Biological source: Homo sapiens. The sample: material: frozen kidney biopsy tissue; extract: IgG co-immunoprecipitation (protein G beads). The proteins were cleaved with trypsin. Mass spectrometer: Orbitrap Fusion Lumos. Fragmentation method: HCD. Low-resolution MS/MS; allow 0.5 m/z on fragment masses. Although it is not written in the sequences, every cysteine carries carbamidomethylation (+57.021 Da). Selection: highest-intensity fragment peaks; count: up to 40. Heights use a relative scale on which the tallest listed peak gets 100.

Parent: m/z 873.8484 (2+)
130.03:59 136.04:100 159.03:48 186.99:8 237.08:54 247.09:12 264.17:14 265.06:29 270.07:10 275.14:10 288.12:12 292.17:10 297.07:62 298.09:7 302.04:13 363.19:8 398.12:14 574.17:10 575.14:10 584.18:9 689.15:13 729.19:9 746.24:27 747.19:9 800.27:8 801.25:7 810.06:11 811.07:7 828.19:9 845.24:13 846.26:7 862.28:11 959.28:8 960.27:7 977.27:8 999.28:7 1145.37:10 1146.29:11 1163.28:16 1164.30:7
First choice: QYANDNGVDGEWTYD
ID confidence: high
Also possible: none close
Intensity explained: 60%
Fragment assignments:
| m/z | ion |
|---|---|
| 297.07 | y2 |
| 398.12 | y3 |
| 584.18 | y4 |
| 292.17 | b2 |
| 363.19 | b3 |
| 862.28 | b8 |
| 977.27 | b9 |
| 1163.28 | b11 |
| 275.14 | b2-NH3 |
| 574.17 | b5-H2O |
| 575.14 | b5-NH3 |
| 689.15 | b6-NH3 |
| 746.24 | b7-NH3 |
| 845.24 | b8-NH3 |
| 959.28 | b9-H2O |
| 1145.37 | b11-H2O |
| 264.17 | a2 |
| 136.04 | imm Y |
| 159.03 | imm W |
| 747.19 | b7-NH3 isotope |
| 846.26 | b8-NH3 isotope |
| 1164.30 | b11 isotope |